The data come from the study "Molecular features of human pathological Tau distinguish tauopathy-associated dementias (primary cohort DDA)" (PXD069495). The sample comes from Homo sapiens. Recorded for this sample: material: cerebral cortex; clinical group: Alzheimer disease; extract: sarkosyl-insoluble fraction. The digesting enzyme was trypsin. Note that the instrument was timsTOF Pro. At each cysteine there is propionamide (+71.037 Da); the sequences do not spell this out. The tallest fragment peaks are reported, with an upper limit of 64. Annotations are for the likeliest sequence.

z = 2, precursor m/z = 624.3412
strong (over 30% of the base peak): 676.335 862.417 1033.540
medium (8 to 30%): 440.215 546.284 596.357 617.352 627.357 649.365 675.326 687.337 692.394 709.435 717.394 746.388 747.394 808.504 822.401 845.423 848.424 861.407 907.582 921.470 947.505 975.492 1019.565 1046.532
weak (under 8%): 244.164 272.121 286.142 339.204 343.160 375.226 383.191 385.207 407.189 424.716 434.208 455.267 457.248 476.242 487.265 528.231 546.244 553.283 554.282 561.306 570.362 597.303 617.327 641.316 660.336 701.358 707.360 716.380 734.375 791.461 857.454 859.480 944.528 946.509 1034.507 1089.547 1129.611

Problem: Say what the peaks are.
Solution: 375.226 = y3 +VEK; 617.352 = y5 +EI; 746.388 = y6 +E; 859.480 = y7 +L; 946.509 = y8 +S; 1033.540 = y9 +S; 1129.611 = y10-17

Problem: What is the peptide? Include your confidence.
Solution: TISSLEEIVEK (very strong)

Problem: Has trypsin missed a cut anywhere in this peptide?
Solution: No missed sites.

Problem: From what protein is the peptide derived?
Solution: Transmembrane protein 192 (TMEM192, Q8IY95), residues 227 to 237.